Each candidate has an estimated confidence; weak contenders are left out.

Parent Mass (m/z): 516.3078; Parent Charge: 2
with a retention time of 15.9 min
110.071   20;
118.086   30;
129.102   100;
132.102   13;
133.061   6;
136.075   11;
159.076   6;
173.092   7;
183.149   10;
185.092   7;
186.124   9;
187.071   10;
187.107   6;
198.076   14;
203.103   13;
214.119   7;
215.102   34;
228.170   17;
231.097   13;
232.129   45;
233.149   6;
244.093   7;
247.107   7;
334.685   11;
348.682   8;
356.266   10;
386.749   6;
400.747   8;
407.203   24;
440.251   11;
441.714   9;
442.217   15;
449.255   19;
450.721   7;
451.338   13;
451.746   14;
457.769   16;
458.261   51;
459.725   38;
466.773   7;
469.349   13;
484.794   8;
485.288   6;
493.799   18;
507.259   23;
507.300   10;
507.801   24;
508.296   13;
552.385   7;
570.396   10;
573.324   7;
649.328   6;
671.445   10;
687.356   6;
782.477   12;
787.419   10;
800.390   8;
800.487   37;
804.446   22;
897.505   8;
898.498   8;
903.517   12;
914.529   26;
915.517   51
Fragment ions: 118.086 is y1+, 232.129 is y2+, 804.446 is y7+, 903.517 is y8+, 228.170 is b2+, 356.266 is b3+, 469.349 is b4+, 570.396 is b5+, 671.445 is b6+, 800.487 is b7+, 400.747 is b7++, 914.529 is b8+, 457.769 is b8++, 214.119 is y2-H2O+, 215.102 is y2-NH3+, 787.419 is y7-NH3+, 451.338 is b4-H2O+, 552.385 is b5-H2O+, 782.477 is b7-H2O+, 897.505 is b8-NH3+, 449.255 is b8-NH3++, 507.300 is prec-H2O++
Rank 1: KVKITTENV
Certainty: very strong, 99%
Other candidates: none found
Modifications: none; Molecular formula: C45H82N12O15; Theoretical neutral mass: 1030.6023 Da; From protein: Kelch-like protein 24 (KLHL24, Q6TFL4); Location: 128-136; Organism: Homo sapiens; Observed mass: 1030.601 Da; Order not shown by the fragments: none

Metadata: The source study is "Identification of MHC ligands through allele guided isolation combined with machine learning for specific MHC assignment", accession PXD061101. Organism(s): Homo sapiens. The sample: strain: LP-1; material: cell line MHC class I immunopeptides; extract: 50% acetonitrile C18 elution. The workflow contained no protease digestion step. The peptide ions were fragmented by HCD; the mass spectrometer was Q Exactive.